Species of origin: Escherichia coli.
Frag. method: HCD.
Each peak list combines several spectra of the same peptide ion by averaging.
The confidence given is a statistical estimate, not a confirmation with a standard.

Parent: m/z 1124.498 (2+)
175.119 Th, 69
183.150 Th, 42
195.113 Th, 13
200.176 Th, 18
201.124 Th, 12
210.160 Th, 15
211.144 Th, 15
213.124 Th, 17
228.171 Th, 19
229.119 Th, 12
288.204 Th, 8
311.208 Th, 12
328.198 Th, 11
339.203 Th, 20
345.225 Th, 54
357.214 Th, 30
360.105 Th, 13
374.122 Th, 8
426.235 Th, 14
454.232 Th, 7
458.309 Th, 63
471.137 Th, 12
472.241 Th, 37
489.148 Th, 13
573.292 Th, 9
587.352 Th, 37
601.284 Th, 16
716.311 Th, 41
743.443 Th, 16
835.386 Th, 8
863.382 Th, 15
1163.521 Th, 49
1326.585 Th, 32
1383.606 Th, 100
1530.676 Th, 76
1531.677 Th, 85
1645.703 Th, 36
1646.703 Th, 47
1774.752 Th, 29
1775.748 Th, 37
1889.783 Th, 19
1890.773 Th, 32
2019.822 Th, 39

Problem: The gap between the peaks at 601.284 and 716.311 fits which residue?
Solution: The step is 115.027; aspartate (D) has residue mass 115.027 and matches it.

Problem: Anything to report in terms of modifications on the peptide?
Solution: No, none.

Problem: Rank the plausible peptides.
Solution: KVEDEDFGYCESCGVEIGIR (very high, 99%)

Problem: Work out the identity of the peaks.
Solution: 175.119: y1, 458.309: y4, 345.225: y3, 716.311: b6, 472.241: b4, 587.352: y5, 357.214: b3, 339.203: b3-18, 228.171: b2, 200.176: a2, 601.284: b5, 743.443: y7, 863.382: b7, 210.160: b2-18, 211.144: b2-17, 489.148: int EDED, 360.105: int DED, 328.198: y3-17, 573.292: a5, 374.122: int EDE, 835.386: a7, 288.204: y2, 454.232: b4-18

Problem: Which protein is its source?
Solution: RNA polymerase-binding transcription factor DksA (dksA, P0ABS1), residues 105 to 124.

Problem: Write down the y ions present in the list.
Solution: y1, y2, y3, y4, y5 and y7.

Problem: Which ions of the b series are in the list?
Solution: b2, b3, b4, b5, b6 and b7.

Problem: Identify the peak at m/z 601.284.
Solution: mz=601.284; ion=b5; description=the first 5 residues (KVEDE), charge 1+